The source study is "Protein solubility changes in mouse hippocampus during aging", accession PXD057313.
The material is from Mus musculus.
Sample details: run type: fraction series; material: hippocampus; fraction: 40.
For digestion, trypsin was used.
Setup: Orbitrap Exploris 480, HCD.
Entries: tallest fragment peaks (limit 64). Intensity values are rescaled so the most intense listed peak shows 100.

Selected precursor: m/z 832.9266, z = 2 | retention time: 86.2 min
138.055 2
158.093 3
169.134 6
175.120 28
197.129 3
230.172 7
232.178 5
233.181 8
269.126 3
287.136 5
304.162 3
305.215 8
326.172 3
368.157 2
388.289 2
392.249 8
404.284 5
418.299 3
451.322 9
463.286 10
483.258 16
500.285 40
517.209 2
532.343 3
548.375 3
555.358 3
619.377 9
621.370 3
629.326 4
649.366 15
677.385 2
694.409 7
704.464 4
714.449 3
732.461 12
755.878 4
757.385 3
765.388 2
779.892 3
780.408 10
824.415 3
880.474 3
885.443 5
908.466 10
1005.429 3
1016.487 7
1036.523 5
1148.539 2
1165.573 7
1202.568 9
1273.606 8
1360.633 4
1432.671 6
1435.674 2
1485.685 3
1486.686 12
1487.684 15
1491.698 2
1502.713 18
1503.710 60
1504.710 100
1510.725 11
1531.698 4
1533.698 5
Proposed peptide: [TMTpro]-SAWMQQEPVER (confidence 99%)
PTMs: a TMTpro tag on the N-terminus
Elemental formula: C66[13C]7H114N18[15N]2O22S
Calculated monoisotopic mass: 1663.8313 Da
Share of listed intensity explained: 38%
Backbone bonds with an ion: 9 of 10
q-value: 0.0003
Order taken from the database: P8-V9
Annotated peaks:
- y1, 175.120
- y2, 304.162
- y4, 500.285
- y5, 629.326
- y6, 757.385
- y7, 885.443
- y8, 1016.487
- y9, 1202.568
- y10, 1273.606
- b1, 392.249
- b2, 463.286
- b3, 649.366
- b4, 780.408
- b5, 908.466
- b6, 1036.523
- b7, 1165.573
- y1-17, 158.093
- y2-17, 287.136
- y4-17, 483.258
- b7-17, 1148.539
- a3, 621.370
- a5, 880.474
- precursor-17^2, 824.415
- EPV internal, 326.172
- MQQE internal, 517.209
- cleaved tag, 305.215